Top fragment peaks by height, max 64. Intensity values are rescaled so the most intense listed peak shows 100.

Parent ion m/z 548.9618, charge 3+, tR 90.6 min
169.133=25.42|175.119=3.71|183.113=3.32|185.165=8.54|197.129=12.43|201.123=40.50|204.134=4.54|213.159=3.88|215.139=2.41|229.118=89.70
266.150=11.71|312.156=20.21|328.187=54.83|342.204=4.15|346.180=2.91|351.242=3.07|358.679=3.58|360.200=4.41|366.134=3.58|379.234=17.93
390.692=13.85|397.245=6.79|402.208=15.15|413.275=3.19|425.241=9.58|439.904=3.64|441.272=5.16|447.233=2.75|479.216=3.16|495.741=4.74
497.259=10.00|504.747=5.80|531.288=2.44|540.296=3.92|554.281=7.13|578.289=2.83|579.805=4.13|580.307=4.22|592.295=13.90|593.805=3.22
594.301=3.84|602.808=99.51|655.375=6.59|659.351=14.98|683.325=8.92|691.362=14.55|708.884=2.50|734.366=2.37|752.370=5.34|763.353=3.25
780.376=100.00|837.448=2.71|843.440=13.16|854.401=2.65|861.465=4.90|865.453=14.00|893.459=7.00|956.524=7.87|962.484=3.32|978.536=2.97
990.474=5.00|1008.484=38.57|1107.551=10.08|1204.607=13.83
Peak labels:
169.133,internal-PV-CO
175.119,y1
185.165,internal-VL-CO
197.129,internal-PV
201.123,a2
213.159,internal-VL
229.118,b2
312.156,internal-PVS(fo)
328.187,b3
342.204,internal-EVL
360.200,y3
390.692,y7++
413.275,a4
425.241,internal-LPVS(fo)
439.904,y12+++
441.272,b4
447.233,y8++
495.741,y9-H2O++
497.259,y4
504.747,y9++
554.281,y10++
593.805,y11-H2O++
594.301,y11-H2O++ M+1
602.808,y11++
659.351,y12++
683.325,y6
708.884,y13++
763.353,y7-NH3
780.376,y7
893.459,y8
990.474,y9-H2O
1008.484,y9
1107.551,y10
1204.607,y11
Proposed sequence: VEVLPVS(fo)LPGEHGQR, probability 90%
Monoisotopic mass: 1643.8631 Da
Precursor error: +0.3 ppm
Bond coverage: 11 of 14
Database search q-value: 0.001
Species: Mus musculus
Stretches of unproven order: V1-E2, G10-E11, G13-Q14

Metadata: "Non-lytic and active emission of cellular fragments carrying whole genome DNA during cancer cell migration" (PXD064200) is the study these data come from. Taxonomy: Mus musculus. Enzyme used for proteolysis: trypsin. MS used: Orbitrap Fusion.